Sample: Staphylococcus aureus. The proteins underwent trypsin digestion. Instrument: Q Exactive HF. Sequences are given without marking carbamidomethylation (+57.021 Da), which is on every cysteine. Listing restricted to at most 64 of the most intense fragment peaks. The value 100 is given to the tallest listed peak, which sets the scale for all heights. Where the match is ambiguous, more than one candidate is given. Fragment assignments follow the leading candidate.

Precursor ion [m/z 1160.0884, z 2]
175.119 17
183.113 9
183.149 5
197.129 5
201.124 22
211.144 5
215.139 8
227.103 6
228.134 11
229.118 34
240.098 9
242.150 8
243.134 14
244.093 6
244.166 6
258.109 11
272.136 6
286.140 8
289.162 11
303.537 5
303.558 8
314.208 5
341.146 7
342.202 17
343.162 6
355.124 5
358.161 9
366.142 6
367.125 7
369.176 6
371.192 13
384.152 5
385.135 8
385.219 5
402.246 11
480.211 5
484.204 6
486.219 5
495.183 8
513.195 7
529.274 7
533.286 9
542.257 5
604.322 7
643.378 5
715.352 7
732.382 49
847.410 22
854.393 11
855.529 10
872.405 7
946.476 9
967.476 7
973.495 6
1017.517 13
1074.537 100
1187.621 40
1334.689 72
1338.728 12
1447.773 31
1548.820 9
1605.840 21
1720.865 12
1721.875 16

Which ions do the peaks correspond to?
175.119,y1+ +R
289.162,y2+ +N
402.246,y3+ +I
533.286,y4+ +M
604.322,y5+ +A
732.382,y6+ +Q
847.410,y7+ +D
946.476,y8+ +V
1017.517,y9+ +A
1074.537,y10+ +G
1187.621,y11+ +I
1334.689,y12+ +F
1447.773,y13+ +I
1548.820,y14+ +T
1605.840,y15+ +G
1720.865,y16+ +D
229.118,b2+ +LD
342.202,b3+ +I
872.405,b8+
272.136,y2-NH3+
385.219,y3-NH3+
715.352,y6-NH3+
854.393,b8-H2O+
967.476,b9-H2O+
201.124,a2+
314.208,a3+
197.129,int(TI-H2O)
215.139,int(TI)
228.134,int(IN)
240.098,int(EQ-H2O)
242.150,int(IGA)
243.134,int(IE)
244.093,int(QD)
258.109,int(EQ)
286.140,int(AVD)
343.162,int(VDQ)
358.161,int(DIE)
371.192,int(IEQ)
486.219,int(DIEQ)
1721.875,y16+ isotope

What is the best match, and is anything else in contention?
LDIEQDGTIFIGAVDQAMINR, 0.99

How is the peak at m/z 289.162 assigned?
Identity of m/z 289.162: y2+ - the last 2 residues (NR), charge 1+.

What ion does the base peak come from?
m/z 1074.537 is assigned as y10+, that is, the last 10 residues (GAVDQAMINR), charge 1+.

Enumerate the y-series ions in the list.
y1, y2, y3, y4, y5, y6, y7, y8, y9, y10, y11, y12, y13, y14, y15 and y16.